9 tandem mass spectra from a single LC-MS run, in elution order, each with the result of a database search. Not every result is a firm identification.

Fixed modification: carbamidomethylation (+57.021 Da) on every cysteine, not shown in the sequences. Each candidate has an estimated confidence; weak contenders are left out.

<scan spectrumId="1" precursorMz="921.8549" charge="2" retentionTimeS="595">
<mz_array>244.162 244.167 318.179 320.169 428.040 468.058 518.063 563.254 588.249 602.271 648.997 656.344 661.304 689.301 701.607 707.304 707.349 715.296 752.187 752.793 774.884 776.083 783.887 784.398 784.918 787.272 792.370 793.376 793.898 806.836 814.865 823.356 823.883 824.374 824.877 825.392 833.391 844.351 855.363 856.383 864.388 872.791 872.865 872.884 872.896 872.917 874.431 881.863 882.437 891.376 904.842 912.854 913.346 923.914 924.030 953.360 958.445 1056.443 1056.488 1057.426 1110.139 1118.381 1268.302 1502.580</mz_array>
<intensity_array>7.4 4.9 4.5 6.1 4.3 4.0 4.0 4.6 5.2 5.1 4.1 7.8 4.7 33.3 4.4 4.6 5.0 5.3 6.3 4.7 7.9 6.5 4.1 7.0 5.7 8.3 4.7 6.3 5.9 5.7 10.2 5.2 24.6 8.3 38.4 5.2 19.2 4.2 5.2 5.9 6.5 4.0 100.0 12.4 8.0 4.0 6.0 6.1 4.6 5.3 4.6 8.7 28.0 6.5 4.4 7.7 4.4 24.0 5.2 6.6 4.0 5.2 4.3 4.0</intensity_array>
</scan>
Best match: YRNEGS[Phospho]PS[Phospho]PRQS[Phospho]PK
Confidence in the match: toss-up, 45%
Marked peaks: 244.167 -> y2; 320.169 -> b2; 563.254 -> b4; 602.271 -> b5-18; 689.301 -> b6-98; 787.272 -> b6; 792.370 -> y6; 872.865 -> precursor-98^2; 912.854 -> precursor-18^2; 913.346 -> precursor-17^2; 953.360 -> b8-98; 958.445 -> y8-98

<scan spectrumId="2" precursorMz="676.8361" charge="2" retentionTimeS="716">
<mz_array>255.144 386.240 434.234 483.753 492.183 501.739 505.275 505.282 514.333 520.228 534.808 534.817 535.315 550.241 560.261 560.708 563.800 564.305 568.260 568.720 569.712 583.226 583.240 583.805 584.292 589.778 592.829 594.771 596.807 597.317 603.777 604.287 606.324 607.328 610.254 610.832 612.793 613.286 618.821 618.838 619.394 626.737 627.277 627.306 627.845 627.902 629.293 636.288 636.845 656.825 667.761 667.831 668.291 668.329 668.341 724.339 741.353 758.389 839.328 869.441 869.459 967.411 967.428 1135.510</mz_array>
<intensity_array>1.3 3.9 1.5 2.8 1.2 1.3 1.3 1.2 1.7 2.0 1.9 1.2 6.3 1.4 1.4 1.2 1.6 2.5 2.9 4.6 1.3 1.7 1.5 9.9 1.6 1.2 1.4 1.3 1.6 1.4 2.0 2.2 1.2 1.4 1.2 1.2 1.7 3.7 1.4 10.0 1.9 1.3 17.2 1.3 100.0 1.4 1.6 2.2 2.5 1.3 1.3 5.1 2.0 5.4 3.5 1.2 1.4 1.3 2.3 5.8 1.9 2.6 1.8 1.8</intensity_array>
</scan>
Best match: ADS[Phospho]RESLKPAAK
Confidence in the match: likely, 65%
Could also be: ADSRES[Phospho]LKPAAK, long shot, 35%
Positional isomers that this scan does not fully resolve.
Marked peaks, taking the likeliest candidate: 386.240 -> y4; 483.753 -> b9-98^2; 514.333 -> y5; 534.808 -> y10-98^2; 568.260 -> b10^2; 583.805 -> y10^2; 594.771 -> b11-18^2; 603.777 -> b11^2; 627.845 -> precursor-98^2; 667.831 -> precursor-18^2; 668.329 -> precursor-18^2 iso1; 741.353 -> b7-98; 839.328 -> b7; 869.441 -> b8-98; 967.428 -> b8; 1135.510 -> b10

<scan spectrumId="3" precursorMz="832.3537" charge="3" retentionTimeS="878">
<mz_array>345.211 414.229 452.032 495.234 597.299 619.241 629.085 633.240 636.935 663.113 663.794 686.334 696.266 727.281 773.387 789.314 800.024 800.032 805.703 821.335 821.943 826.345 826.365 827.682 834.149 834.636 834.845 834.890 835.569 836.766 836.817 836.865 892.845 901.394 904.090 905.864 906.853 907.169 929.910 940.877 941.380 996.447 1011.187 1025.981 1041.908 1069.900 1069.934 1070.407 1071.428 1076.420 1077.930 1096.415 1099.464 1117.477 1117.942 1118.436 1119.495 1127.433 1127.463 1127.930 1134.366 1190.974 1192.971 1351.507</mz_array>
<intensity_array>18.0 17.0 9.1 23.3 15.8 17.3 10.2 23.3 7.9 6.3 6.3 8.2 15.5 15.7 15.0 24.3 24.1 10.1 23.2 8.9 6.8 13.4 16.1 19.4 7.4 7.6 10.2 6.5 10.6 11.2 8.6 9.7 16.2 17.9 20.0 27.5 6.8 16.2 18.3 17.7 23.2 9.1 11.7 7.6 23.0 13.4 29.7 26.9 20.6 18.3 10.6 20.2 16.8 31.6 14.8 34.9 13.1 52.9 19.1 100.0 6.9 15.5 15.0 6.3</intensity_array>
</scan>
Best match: IKNGSN[Deamidated]PETTTS[Phospho]GGCHSPEDTPK
Confidence in the match: long shot, 25%
Could also be: IKN[Deamidated]GSNPETTTS[Phospho]GGCHSPEDTPK, long shot, 25%
Marked peaks, taking the likeliest candidate: 345.211 -> y3; 597.299 -> b6-18; 686.334 -> y6; 826.345 -> precursor-18^3; 940.877 -> y17^2; 941.380 -> y17^2 iso1; 1041.908 -> y19^2; 1070.407 -> y20^2; 1117.942 -> b21-17^2; 1118.436 -> y21-18^2; 1127.433 -> y21^2; 1127.463 -> y10; 1127.930 -> y21^2 iso1; 1351.507 -> y12

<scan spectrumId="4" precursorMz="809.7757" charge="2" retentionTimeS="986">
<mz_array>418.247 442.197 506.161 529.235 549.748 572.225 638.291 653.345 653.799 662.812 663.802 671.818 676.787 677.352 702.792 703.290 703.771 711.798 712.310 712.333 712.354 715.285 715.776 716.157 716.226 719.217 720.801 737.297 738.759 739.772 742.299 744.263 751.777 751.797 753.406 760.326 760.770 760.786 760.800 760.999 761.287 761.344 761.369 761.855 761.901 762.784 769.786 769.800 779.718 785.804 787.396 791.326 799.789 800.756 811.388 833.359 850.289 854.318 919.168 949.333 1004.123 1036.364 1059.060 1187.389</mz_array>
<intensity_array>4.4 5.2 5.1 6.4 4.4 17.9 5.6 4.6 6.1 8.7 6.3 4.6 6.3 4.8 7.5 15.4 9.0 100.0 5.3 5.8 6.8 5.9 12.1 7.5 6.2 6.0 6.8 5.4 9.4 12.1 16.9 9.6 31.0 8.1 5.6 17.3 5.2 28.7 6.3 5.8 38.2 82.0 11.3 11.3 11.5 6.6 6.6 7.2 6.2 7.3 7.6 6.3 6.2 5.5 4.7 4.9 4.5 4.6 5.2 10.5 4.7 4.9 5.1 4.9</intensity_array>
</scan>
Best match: GRECS[Phospho]PT[Phospho]SS[Phospho]LER
Confidence in the match: long shot, 25%
Could also be: GRECS[Phospho]PT[Phospho]S[Phospho]SLER, long shot, 15%; GRECS[Phospho]PTS[Phospho]S[Phospho]LER, long shot, 15%
Positional isomers that this scan does not fully resolve.
Marked peaks, taking the likeliest candidate: 572.225 -> b5-98; 760.786 -> precursor-98^2; 761.287 -> precursor-98^2 iso1; 800.756 -> precursor-18^2; 850.289 -> b7-98; 949.333 -> y7

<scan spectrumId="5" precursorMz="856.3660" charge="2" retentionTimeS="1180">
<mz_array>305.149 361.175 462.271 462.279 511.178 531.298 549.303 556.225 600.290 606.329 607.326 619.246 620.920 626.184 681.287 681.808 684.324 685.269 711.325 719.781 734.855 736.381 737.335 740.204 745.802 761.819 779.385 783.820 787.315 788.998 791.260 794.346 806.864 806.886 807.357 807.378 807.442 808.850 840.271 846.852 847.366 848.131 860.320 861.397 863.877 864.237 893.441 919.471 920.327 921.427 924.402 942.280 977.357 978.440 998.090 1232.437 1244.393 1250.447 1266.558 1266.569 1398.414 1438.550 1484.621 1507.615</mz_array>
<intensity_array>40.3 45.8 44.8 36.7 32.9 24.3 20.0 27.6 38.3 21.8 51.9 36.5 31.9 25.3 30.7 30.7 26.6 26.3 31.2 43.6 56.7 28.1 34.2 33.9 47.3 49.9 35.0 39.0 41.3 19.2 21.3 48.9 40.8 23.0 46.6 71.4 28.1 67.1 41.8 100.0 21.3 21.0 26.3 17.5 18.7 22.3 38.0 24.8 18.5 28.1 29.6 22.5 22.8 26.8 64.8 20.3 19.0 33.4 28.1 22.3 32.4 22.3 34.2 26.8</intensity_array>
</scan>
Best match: KFSVSGEGEGDATY[Phospho]GK
Confidence in the match: near certain, 98%
Modified residues: phosphorylation on Y14; Calculated mass: 1710.7138 Da; Mass error: +2.1 ppm
Marked peaks: 462.271 -> b4; 531.298 -> b5-18; 549.303 -> b5; 606.329 -> b6; 619.246 -> y5; 745.802 -> b14-18^2; 807.378 -> precursor-98^2; 847.366 -> precursor-18^2; 920.327 -> y8; 921.427 -> b9; 977.357 -> y9; 978.440 -> b10; 1232.437 -> y12-18; 1250.447 -> y12

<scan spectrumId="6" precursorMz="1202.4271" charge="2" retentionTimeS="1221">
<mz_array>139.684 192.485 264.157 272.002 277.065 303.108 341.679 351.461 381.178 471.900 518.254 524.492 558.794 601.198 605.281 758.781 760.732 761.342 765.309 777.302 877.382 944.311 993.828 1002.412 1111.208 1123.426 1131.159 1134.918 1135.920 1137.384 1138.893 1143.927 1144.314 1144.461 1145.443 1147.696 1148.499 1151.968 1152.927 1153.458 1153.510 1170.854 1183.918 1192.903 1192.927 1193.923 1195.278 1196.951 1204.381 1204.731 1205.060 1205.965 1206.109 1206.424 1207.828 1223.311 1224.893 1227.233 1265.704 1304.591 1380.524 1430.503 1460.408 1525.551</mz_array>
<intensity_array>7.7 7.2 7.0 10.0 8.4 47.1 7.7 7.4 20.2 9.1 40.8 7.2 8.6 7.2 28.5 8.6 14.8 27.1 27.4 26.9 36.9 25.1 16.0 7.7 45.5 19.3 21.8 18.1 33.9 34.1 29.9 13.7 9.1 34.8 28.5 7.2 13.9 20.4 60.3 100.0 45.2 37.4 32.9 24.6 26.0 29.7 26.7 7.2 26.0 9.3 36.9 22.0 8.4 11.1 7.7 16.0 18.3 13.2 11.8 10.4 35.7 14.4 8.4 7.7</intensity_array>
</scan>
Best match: ESSITSCCSTS[Phospho]SCDADDEGVR at M+1
Confidence in the match: long shot, 30%
Could also be: ESSITSCCST[Phospho]SSCDADDEGVR at M+1, long shot, 5%
Positional isomers that this scan does not fully resolve.
Marked peaks, taking the likeliest candidate: 518.254 -> b5; 605.281 -> b6; 761.342 -> y7; 765.309 -> b7; 993.828 -> y17^2; 1123.426 -> y10; 1137.384 -> y20^2; 1152.927 -> precursor-98^2; 1192.927 -> precursor-18^2; 1380.524 -> y13-98

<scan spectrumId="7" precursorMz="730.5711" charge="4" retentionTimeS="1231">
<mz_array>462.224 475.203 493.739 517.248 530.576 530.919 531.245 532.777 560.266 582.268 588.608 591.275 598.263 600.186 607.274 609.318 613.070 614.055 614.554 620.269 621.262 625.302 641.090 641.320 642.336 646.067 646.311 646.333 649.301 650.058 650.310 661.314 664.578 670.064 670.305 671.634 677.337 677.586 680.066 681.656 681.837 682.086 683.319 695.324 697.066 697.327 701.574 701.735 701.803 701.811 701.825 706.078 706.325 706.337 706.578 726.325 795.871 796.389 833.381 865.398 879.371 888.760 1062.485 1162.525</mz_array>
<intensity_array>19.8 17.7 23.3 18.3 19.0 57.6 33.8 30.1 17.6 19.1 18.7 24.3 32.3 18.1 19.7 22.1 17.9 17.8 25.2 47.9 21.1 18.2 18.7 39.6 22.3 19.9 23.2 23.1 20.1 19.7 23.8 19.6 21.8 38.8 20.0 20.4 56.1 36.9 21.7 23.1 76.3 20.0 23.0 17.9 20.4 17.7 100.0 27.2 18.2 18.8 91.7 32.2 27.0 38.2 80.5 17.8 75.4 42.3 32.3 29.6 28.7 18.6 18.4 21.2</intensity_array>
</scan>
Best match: no confident match

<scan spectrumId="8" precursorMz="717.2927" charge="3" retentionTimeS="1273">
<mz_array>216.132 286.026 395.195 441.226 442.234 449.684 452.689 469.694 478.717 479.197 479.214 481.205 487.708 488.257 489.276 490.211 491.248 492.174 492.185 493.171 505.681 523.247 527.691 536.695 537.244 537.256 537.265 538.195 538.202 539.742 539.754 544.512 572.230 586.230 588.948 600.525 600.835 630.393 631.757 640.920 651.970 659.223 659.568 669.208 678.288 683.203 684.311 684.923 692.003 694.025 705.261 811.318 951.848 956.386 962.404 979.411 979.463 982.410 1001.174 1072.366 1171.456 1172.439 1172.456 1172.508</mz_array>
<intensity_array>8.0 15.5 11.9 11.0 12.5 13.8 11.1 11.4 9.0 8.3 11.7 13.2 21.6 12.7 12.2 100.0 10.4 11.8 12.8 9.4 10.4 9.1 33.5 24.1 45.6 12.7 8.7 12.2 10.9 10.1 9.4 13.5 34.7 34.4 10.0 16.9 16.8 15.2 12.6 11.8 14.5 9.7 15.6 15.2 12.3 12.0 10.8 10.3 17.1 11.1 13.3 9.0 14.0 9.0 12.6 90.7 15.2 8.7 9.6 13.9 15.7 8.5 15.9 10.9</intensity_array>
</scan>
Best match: RSS[Phospho]QPS[Phospho]PTAVPASDS[Phospho]PPTK
Confidence in the match: long shot, 20%
Could also be: RS[Phospho]SQPS[Phospho]PTAVPASDS[Phospho]PPTK, long shot, 15%; RSS[Phospho]QPS[Phospho]PTAVPAS[Phospho]DSPPTK, long shot, 5%
Positional isomers that this scan does not fully resolve.
Marked peaks, taking the likeliest candidate: 441.226 -> b4-98; 481.205 -> y9-18^2; 487.708 -> b9-98^2; 490.211 -> y9^2; 492.174 -> b8-18^2; 527.691 -> b9-18^2; 536.695 -> b9^2; 537.244 -> b10-98^2; 539.742 -> y10^2; 586.230 -> b10^2; 705.261 -> b6-98; 811.318 -> y7; 951.848 -> b17^2; 962.404 -> y9-17; 979.411 -> y9; 1072.366 -> b9; 1171.456 -> b10; 1172.456 -> b10 iso1

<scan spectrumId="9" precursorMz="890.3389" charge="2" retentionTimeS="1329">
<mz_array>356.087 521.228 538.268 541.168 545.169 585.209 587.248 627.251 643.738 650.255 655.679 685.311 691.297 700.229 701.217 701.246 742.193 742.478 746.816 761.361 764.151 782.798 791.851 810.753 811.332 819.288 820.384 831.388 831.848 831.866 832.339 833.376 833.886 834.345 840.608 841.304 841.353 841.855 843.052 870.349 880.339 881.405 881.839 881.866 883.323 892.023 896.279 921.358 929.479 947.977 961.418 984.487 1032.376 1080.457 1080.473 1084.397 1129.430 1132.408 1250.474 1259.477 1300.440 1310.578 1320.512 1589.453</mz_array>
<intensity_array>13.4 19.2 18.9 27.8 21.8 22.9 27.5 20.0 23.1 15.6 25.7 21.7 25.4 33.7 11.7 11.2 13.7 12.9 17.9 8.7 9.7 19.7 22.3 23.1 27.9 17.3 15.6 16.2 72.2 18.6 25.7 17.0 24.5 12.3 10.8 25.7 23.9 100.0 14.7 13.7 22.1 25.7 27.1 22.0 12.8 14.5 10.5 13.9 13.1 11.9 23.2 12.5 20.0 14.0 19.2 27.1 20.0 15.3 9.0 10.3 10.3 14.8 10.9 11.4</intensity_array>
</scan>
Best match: no peptide assigned

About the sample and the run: Organism: Homo sapiens. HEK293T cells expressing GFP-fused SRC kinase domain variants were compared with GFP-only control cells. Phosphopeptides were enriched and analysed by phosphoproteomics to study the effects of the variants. Sample conditions: strain: HEK293T; material: cell lysate; extract: TiO2 phosphopeptide enrichment. Enzymatic digestion was performed using trypsin.